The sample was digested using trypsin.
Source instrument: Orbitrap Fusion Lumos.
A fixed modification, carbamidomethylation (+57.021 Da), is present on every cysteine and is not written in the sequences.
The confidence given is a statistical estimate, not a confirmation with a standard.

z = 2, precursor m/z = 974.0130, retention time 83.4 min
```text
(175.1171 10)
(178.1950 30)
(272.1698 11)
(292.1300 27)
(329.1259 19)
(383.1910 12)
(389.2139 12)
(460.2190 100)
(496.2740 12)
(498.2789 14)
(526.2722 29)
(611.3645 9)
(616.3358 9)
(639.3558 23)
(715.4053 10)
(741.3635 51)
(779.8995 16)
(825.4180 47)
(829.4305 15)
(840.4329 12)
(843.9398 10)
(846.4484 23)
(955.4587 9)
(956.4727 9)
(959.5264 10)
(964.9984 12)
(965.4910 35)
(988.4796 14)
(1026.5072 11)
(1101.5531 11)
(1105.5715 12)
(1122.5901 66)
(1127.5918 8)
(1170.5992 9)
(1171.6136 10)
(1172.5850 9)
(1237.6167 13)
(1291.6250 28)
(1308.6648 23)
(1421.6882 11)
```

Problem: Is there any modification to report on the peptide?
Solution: The answer is no.

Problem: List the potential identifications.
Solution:
1. LFQHIADYLPSYARPR: 99%

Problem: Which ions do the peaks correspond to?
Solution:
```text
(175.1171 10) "y1"
(178.1950 30) "?"
(272.1698 11) "y2"
(292.1300 27) "?"
(329.1259 19) "?"
(383.1910 12) "?"
(389.2139 12) "b3"
(460.2190 100) "?"
(496.2740 12) "?"
(498.2789 14) "a4"
(526.2722 29) "b4"
(611.3645 9) "a5"
(616.3358 9) "?"
(639.3558 23) "b5"
(715.4053 10) "?"
(741.3635 51) "?"
(779.8995 16) "y13++"
(825.4180 47) "b7"
(829.4305 15) "y7-NH3"
(840.4329 12) "?"
(843.9398 10) "y14++"
(846.4484 23) "y7"
(955.4587 9) "?"
(956.4727 9) "?"
(959.5264 10) "y8"
(964.9984 12) "precursor-H2O++"
(965.4910 35) "precursor-NH3++"
(988.4796 14) "b8"
(1026.5072 11) "?"
(1101.5531 11) "b9"
(1105.5715 12) "y9-NH3"
(1122.5901 66) "y9"
(1127.5918 8) "?"
(1170.5992 9) "?"
(1171.6136 10) "?"
(1172.5850 9) "?"
(1237.6167 13) "y10"
(1291.6250 28) "y11-NH3"
(1308.6648 23) "y11"
(1421.6882 11) "?"
```

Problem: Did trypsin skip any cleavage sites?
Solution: It has none.